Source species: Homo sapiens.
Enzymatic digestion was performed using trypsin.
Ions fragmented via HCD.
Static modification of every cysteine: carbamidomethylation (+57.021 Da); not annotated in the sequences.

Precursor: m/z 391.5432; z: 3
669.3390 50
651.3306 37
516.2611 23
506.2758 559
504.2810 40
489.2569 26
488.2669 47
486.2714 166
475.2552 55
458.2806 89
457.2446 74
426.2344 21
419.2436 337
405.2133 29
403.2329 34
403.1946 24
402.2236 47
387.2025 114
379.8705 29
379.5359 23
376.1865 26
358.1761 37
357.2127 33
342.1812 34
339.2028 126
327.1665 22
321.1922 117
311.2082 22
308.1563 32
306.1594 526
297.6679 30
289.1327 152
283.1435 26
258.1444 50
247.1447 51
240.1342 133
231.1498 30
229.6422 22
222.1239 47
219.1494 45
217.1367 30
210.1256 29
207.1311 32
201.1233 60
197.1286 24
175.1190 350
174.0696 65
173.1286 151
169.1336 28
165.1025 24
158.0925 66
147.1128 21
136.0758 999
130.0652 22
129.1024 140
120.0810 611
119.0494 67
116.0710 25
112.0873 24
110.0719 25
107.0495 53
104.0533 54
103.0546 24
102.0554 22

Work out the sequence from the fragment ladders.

For precursor m/z 391.5432 and charge 3+: neutral mass 1171.608 Da.

Here is the y series, read from the C-terminus and starting from water plus a proton (19.018):
y1 175.1190: +156.1012 = R
y2 306.1594: +131.0404 = M
y3 419.2436: +113.0842 = L/I
y4 506.2758: +87.0322 = S
y5 669.3390: +163.0632 = Y
From the last y ion to the whole peptide (MH+): 503.28 = residues left unassigned

From a start of one proton (1.007), the b ions read from the N-terminal end:
b2 258.1444: +257.1371 = maybe E + K, or R + T; order not shown
b3 357.2127: +99.0683 = V
b4 504.2810: +147.0683 = F

Combined: [257.1371 Da]VFYSLMR. These steps give only the mass of each gap. I and L are not distinguished.

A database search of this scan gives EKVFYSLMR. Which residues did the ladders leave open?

The gap of 257.1371 is EK, calculated 257.138.
The whole peptide comes to 1171.606 Da, against 1171.608 measured.

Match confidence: 99%
Fragment annotation:
102.0554: a_1+
104.0533: imm(M)
112.0873: imm(R-NH3)
120.0810: imm(F)
136.0758: imm(Y)
158.0925: y_1-NH3+
173.1286: internal-SL-CO
175.1190: y_1+
201.1233: internal-SL
210.1256: y_3++
219.1494: internal-VF-CO
240.1342: b_2-H2O+
247.1447: internal-VF
258.1444: b_2+
289.1327: y_2-NH3+
306.1594: y_2+
339.2028: b_3-H2O+
357.2127: b_3+
419.2436: y_3+
486.2714: b_4-H2O+
488.2669: y_4-H2O+
504.2810: b_4+
506.2758: y_4+
651.3306: y_5-H2O+
669.3390: y_5+